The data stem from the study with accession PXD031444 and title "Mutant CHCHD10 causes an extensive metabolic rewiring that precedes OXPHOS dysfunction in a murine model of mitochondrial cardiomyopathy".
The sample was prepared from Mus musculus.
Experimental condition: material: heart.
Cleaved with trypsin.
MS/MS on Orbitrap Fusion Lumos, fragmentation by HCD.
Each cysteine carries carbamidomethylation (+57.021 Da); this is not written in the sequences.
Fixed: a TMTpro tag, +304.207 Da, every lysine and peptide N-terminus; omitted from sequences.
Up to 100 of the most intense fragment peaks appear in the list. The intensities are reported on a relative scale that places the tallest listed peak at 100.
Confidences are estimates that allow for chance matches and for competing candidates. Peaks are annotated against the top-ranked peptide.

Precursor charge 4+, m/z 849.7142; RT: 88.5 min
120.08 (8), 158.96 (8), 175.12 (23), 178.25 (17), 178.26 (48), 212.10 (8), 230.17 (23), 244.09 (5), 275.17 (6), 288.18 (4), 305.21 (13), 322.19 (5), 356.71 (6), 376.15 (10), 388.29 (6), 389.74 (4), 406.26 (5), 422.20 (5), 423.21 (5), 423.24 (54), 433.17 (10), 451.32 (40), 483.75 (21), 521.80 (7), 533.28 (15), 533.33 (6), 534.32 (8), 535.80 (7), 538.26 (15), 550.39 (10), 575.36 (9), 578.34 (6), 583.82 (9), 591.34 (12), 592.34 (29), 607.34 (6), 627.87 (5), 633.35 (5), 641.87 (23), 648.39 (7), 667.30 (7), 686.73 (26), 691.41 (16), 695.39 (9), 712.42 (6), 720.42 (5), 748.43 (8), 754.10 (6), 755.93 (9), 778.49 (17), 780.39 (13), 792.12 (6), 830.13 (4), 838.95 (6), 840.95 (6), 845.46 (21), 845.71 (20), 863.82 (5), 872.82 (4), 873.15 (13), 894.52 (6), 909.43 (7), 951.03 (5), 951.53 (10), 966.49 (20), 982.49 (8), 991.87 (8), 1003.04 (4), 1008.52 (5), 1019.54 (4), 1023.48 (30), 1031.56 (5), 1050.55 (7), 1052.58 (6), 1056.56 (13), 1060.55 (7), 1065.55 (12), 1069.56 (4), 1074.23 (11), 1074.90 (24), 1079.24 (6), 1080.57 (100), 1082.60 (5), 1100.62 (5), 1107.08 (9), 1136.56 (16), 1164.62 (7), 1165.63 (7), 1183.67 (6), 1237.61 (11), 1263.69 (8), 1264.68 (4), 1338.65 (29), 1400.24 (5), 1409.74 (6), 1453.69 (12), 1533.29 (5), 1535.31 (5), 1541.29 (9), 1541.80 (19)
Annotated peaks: 175.12 y1 +R, 322.19 y2 +F, 423.24 y3 +T, 538.26 y4 +D, 667.30 y5 +E, 780.39 y6 +I, 909.43 y7 +E, 1023.48 y8 +N, 1136.56 y9 +I, 1237.61 y10 +T, 1338.65 y11 +T, 1453.69 y12 +D, 1107.08 y16++, 575.36 b2 +NR, 288.18 b2++, 712.42 b3 +H, 356.71 b3++, 535.80 b6++ +PNF, 1183.67 b7 +L, 592.34 b7++, 641.87 b8++ +V, 691.41 b9++ +V, 755.93 b10++ +E, 648.39 b11+++ +K, 686.73 b12+++ +D, 720.42 b13+++ +T, 754.10 b14+++ +T, 872.82 b17+++ +INE, 991.87 b20+++ +IED, 695.39 b3-NH3, 1052.58 b6-H2O, 583.82 b7-NH3++, 633.35 b8-NH3++, 845.46 precursor-NH3++++, 120.08 imm F, 305.21 intact tag, 845.71 precursor-NH3++++ iso1, 873.15 b17+++ iso1
Candidates: {"NRHPNFLVVEKDTTINEIEDTFR": 0.99}
Calculated monoisotopic mass: 3394.8130 Da | Share of listed intensity explained: 42% | From protein: V-type proton ATPase subunit F (Atp6v1f, Q9D1K2) | Taxon: Mus musculus | Order taken from the database: N1-R2, P4-F6